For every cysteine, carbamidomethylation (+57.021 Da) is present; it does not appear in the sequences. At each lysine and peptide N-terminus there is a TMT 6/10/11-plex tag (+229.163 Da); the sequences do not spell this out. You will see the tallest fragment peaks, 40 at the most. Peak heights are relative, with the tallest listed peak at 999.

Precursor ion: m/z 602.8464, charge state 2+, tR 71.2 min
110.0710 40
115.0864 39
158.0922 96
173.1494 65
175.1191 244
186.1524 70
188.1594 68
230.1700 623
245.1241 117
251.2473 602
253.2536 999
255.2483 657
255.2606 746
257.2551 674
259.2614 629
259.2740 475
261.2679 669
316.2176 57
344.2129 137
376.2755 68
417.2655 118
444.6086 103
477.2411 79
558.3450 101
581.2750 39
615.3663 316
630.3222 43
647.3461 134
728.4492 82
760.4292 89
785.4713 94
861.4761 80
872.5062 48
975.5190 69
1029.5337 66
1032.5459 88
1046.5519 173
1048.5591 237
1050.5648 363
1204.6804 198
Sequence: NTIGIGSASR
Probability correct: 99%
Calculated mass: 1203.6774 Da
Precursor mass error: +0.7 ppm
Explained intensity: 28%
Bond coverage: 8 of 9
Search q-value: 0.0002
Order not shown by the fragments: A8-S9
Fragment ions: 158.0922 = y1-NH3 | 175.1191 = y1 | 230.1700 = cleaved tag | 245.1241 = y2-NH3 | 316.2176 = a1 | 344.2129 = b1 | 417.2655 = a2 | 477.2411 = y5 | 558.3450 = b3 | 615.3663 = b4 | 630.3222 = y7-NH3 | 647.3461 = y7 | 728.4492 = b5 | 760.4292 = y8 | 785.4713 = b6 | 861.4761 = y9 | 872.5062 = b7 | 1204.6804 = p

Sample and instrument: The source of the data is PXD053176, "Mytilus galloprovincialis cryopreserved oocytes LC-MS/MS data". The sample under study is from Mytilus galloprovincialis. Cleavage enzyme: trypsin. Instrument | LTQ Orbitrap Elite.